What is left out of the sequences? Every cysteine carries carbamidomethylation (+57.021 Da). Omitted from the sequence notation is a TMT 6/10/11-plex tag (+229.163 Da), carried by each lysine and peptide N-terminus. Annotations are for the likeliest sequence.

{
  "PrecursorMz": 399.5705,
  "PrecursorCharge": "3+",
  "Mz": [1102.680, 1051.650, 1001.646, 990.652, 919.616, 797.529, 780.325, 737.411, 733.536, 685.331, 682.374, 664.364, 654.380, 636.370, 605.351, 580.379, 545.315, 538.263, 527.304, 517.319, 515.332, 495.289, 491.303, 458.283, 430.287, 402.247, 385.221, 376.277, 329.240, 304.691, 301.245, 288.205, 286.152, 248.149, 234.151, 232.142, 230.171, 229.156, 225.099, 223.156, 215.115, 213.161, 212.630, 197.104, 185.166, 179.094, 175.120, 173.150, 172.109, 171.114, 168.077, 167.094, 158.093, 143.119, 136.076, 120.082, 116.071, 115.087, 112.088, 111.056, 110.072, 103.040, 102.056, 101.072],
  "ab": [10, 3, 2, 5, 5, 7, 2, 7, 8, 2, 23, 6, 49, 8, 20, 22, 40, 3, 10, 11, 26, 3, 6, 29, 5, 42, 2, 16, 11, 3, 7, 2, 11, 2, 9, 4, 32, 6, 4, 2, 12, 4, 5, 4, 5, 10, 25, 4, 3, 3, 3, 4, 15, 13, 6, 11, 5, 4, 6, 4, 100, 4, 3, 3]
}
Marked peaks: y1 at 175.120, y2 at 232.142, y4 at 402.247, y5 at 515.332, b1 at 329.240, b2 at 458.283, b3 at 545.315, b4 at 682.374, y1-NH3 at 158.093, y2-NH3 at 215.115, y3-NH3 at 286.152, y4-NH3 at 385.221, b3-H2O at 527.304, b4-H2O at 664.364, a1 at 301.245, a2 at 430.287, a3 at 517.319, a4 at 654.380, int(VA-CO) at 143.119, int(VA) at 171.114, int(LV-CO) at 185.166, int(SH-CO) at 197.104, int(LV) at 213.161, int(SH) at 225.099, imm(E) at 102.056, imm(H) at 110.072, imm(R-NH3) at 112.088, whole tag at 230.171
Best match: VESHLVAGR [0.99]
PTMs: only the fixed ones; Molecular formula: C49[13C]4H90N15[15N]O15; Monoisotopic mass: 1195.6876 Da; Precursor mass error: +1.7 ppm; Matched intensity: 70%; Cleavages seen: 7 of 8; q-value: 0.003; Neutral mass: 1195.690 Da; Order not fixed by the main ion series: V6-A7

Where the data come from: The sample comes from Cupriavidus necator H16. Conditions of this sample: strain: H16; material: cells. The digesting enzyme was trypsin. Spectra were acquired on Q Exactive. Fragments with a clear isotope pattern were recalculated as singly charged ions.